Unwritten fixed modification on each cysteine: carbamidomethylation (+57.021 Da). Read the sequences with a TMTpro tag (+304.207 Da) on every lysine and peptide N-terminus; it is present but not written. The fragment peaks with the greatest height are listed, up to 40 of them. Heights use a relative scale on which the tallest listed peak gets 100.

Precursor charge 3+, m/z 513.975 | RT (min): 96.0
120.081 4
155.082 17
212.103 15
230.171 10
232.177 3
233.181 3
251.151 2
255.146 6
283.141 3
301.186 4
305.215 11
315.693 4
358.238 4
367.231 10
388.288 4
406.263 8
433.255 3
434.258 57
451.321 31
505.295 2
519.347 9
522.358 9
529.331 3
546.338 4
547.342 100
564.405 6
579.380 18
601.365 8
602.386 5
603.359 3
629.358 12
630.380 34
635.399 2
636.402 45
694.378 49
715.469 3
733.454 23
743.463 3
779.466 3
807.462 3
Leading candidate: ELM(ox)IPGGAK [0.99]
Formula: C56[13C]14H120N12[15N]4O19S; Theoretical neutral mass: 1538.8987 Da; Intensity explained: 83%; Organism: Rattus norvegicus; Order not shown by the fragments: none
Ions assigned:
120.081 4 ?
155.082 17 internal-PG
212.103 15 internal-PGG
230.171 10 ?
232.177 3 ?
233.181 3 ?
251.151 2 ?
255.146 6 ?
283.141 3 internal-PGGA
301.186 4 ?
305.215 11 tag ion
315.693 4 ?
358.238 4 ?
367.231 10 y5 2+
388.288 4 ?
406.263 8 a1
433.255 3 ?
434.258 57 b1
451.321 31 y1
505.295 2 ?
519.347 9 a2
522.358 9 y2
529.331 3 b2-H2O
546.338 4 ?
547.342 100 b2
564.405 6 ?
579.380 18 y3
601.365 8 ?
602.386 5 ?
603.359 3 ?
629.358 12 ?
630.380 34 b3-CH4SO
635.399 2 ?
636.402 45 y4
694.378 49 b3
715.469 3 ?
733.454 23 y5
743.463 3 b4-CH4SO
779.466 3 a4
807.462 3 b4

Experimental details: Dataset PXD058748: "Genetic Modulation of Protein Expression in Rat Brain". The sample under study is from Rattus norvegicus. Proteins were digested with trypsin. Instrument: Orbitrap Fusion (fragmentation by HCD).